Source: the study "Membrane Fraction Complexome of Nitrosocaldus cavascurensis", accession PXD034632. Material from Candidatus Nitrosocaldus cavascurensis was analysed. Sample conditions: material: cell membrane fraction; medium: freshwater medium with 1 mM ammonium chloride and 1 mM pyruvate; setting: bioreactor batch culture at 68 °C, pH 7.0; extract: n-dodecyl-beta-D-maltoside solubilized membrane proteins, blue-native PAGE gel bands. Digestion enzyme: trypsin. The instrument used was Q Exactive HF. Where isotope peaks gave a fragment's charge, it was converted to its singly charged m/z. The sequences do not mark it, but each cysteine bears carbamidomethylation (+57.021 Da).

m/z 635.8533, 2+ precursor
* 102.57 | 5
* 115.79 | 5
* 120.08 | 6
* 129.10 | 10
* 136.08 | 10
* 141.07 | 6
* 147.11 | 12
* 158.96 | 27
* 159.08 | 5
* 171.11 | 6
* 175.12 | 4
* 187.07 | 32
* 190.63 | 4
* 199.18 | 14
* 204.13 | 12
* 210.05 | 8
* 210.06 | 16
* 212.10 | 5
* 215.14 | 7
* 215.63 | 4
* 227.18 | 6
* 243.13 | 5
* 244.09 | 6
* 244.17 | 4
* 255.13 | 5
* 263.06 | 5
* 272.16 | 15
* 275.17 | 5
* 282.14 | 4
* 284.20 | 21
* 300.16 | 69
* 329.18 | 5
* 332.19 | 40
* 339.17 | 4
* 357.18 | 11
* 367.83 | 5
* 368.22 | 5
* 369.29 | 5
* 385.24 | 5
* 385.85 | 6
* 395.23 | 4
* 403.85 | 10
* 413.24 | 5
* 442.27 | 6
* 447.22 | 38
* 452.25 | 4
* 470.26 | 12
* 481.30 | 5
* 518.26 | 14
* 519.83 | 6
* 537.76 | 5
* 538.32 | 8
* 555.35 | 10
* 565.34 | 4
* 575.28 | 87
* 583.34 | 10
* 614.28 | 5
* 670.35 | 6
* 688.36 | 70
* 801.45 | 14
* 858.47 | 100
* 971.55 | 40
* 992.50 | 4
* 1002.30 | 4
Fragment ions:
y1 +K 147.11
y2 +G 204.13
y3 +A 275.17
y4 +G 332.19
y5 +N[Deamidated] 447.22
y6 +A 518.26
y7 +G 575.28
y8 +L 688.36
y9 +L 801.45
y10 +G 858.47
y11 +L 971.55
b2 +GE 187.07
b3 +I 300.16
b4 +L 413.24
b5 +G 470.26
b6 +L 583.34
y1-H2O 129.10
b3-H2O 282.14
b4-H2O 395.23
b5-H2O 452.25
b6-H2O 565.34
a2 159.08
a3 272.16
a4 385.24
a5 442.27
a6 555.35
int. LG 171.11
int. IL-CO 199.18
int. EI-CO 215.14
int. IL 227.18
int. EI 243.13
int. GAN[Deamidated] 244.09
int. ILG 284.20
int. LGAN[Deamidated] 357.18
Call: GEILGLLGAN[Deamidated]GAGK 0.99
Chemical formula: C55H95N15O19
Monoisotopic mass: 1269.6929 Da
Error: -0.6 ppm
Protein: ATPase component (HGP, A0A2K5AS36)
Order not shown by the fragments: G1-E2